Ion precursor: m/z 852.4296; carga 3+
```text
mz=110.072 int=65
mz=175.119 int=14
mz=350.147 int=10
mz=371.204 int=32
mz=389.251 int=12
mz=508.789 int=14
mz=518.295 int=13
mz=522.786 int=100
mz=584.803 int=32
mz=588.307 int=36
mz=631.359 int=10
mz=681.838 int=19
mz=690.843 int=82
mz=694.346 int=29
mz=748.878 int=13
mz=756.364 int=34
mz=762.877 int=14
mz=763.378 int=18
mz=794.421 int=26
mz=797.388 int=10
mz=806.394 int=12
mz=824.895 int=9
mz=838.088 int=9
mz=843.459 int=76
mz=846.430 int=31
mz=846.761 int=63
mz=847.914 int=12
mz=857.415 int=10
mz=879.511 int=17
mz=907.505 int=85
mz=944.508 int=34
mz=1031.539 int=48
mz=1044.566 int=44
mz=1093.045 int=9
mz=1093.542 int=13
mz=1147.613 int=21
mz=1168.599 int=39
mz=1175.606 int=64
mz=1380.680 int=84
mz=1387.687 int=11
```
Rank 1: RVDLFYLHMPDHSTPVEETLR
Confidence: 99%
Modifications: none
Bonds covered: 13 of 20
Order not shown by the fragments: R1-D3, L4-F5, P10-D11, P15-E17, T19-L20
Peak identities:
immonium H: 110.072
y1: 175.119
internal-PDH: 350.147
b3: 371.204
y3: 389.251
y4: 518.295
b8 2+: 522.786
y10 2+: 584.803
b9 2+: 588.307
b5: 631.359
y12-H2O 2+: 681.838
y12 2+: 690.843
b11 2+: 694.346
y13 2+: 756.364
b12 2+: 762.877
b12 2+ 13C: 763.378
b6: 794.421
b13-H2O 2+: 797.388
b13 2+: 806.394
y14 2+: 824.895
y7: 843.459
prec-H2O 3+: 846.430
prec-NH3 3+: 846.761
b14-H2O 2+: 847.914
a7: 879.511
b7: 907.505
y8: 944.508
y9: 1031.539
b8: 1044.566
y18 2+: 1093.045
y18 2+ 13C: 1093.542
a9: 1147.613
y10: 1168.599
b9: 1175.606
y12: 1380.680
b11: 1387.687

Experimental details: Origin (species): Homo sapiens. Ion dissociation was performed by HCD.